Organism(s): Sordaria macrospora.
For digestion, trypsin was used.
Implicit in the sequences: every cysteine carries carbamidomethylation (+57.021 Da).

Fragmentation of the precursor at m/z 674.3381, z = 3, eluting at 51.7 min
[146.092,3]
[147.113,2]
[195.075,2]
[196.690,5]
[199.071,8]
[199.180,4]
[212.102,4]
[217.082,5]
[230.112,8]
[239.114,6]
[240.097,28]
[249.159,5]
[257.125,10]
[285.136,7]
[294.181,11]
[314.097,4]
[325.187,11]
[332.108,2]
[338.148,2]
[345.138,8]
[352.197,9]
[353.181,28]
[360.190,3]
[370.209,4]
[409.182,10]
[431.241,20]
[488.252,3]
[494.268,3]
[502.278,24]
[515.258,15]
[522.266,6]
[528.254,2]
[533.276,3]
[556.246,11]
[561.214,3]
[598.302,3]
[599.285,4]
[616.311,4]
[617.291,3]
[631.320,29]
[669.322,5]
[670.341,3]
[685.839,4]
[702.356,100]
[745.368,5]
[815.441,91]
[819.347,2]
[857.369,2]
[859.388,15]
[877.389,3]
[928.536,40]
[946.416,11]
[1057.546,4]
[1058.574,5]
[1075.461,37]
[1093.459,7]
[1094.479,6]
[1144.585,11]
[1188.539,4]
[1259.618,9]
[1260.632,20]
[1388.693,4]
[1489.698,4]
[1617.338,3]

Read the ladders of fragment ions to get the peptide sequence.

The neutral mass of the precursor (m/z 674.3381, 3+) is 2019.992 Da.

y series, reading in from the C-terminus, initial value water plus a proton (19.018):
y1 147.113: +128.095 = K
y2 294.181: +147.068 = F
y3 431.241: +137.060 = H
y4 502.278: +71.037 = A
y5 631.320: +129.042 = E
y6 702.356: +71.036 = A
y7 815.441: +113.085 = L/I
y8 928.536: +113.095 = L/I
y 1259.618: +331.082 = a stretch of undetermined residues
The last y ion falls 761.38 short of MH+, which corresponds to a stretch of undetermined residues

Reading from the N-terminal end, the b series starts at a proton (1.007):
b2 257.125: +256.118 = a gap consistent with Q + Q
b3 370.209: +113.084 = L/I
b4 533.276: +163.067 = Y

b 533.276 plus y 1259.618 differs from the neutral mass plus two protons by 229.11 = possibly Q + T

Reading, N- to C-terminus: (256.118 Da)LY(229.11 Da)(331.082 Da)LLAEAHFK (unresolved stretches are given as masses). I and L are not distinguished.

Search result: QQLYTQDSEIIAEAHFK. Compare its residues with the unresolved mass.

QQ weighs 256.117, for the gap of 256.118.
TQ weighs 229.106, for the gap of 229.11.
DSE weighs 331.102, for the gap of 331.082.
The whole peptide comes to 2019.990 Da, against 2019.992 measured.

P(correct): 99%
Peak assignments:
y6: 702.356
y7: 815.441
y8: 928.536
b9-H2O: 1075.461
y5: 631.320
b2-NH3: 240.097
b3-NH3: 353.181
y4: 502.278
y3: 431.241
b4-H2O: 515.258
b7-H2O: 859.388
y2: 294.181
b8-H2O: 946.416
b2: 257.125
internal-AEAH: 409.182
y11: 1259.618
b3-H2O: 352.197
internal-TQ: 230.112
internal-SE-H2O: 199.071
internal-TQD: 345.138
internal-HF: 285.136
b2-H2O: 239.114
internal-SE: 217.082
internal-DSE-H2O: 314.097
y12-NH3++: 685.839
b10-H2O: 1188.539
b5-H2O: 616.311
b3: 370.209
internal-TQ-H2O: 212.102
b5-NH3: 617.291
b4: 533.276
y1: 147.113
internal-EAH: 338.148
internal-DSE: 332.108